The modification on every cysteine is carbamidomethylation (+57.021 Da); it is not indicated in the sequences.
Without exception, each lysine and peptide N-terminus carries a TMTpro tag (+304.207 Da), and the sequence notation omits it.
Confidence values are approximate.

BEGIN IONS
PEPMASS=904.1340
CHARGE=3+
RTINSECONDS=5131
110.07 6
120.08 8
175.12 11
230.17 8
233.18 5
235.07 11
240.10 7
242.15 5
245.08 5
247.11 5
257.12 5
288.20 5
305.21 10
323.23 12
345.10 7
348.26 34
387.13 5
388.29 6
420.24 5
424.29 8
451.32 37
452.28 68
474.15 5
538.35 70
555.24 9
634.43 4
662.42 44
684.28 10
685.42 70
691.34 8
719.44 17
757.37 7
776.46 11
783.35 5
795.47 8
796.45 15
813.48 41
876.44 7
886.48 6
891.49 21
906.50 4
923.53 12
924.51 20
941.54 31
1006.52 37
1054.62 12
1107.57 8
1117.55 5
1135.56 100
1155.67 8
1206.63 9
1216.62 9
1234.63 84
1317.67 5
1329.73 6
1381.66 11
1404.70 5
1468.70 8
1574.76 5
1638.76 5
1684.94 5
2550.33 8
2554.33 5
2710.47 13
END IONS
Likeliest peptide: FPLGGDDEVM[Oxidation]SSTLQQFSK (prob. 0.99)
Elemental formula: C107[13C]14H190N24[15N]4O39S
Calculated mass: 2709.3817 Da
Share of listed intensity explained: 82%
Bond coverage: 17 of 18
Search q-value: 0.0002
Observed mass: 2709.380 Da
Peak identities: 120.08 -> immonium F, 235.07 -> internal M[Oxidation]S, 242.15 -> internal LQ, 245.08 -> internal DE, 247.11 -> internal VM[Oxidation], 257.12 -> internal QQ, 305.21 -> cleaved tag, 345.10 -> internal GGDD, 424.29 -> a1, 451.32 -> y1, 452.28 -> b1, 538.35 -> y2, 555.24 -> internal PLGGDD, 634.43 -> a3, 662.42 -> b3, 685.42 -> y3, 719.44 -> b4, 776.46 -> b5, 795.47 -> y4-H2O, 796.45 -> y4-NH3, 813.48 -> y4, 891.49 -> b6, 923.53 -> y5-H2O, 924.51 -> y5-NH3, 941.54 -> y5, 1006.52 -> b7, 1054.62 -> y6, 1107.57 -> a8, 1117.55 -> b8-H2O, 1135.56 -> b8, 1155.67 -> y7, 1206.63 -> a9, 1216.62 -> b9-H2O, 1234.63 -> b9, 1317.67 -> b10-CH4SO, 1329.73 -> y9, 1381.66 -> b10, 1404.70 -> b11-CH4SO, 1468.70 -> b11, 1638.76 -> b13-H2O

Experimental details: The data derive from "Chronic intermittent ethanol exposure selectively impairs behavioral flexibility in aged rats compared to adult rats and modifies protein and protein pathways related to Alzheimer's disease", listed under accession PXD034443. The sample originates from Rattus norvegicus. Digestion of the proteins employed trypsin. Which instrument? Q Exactive HF.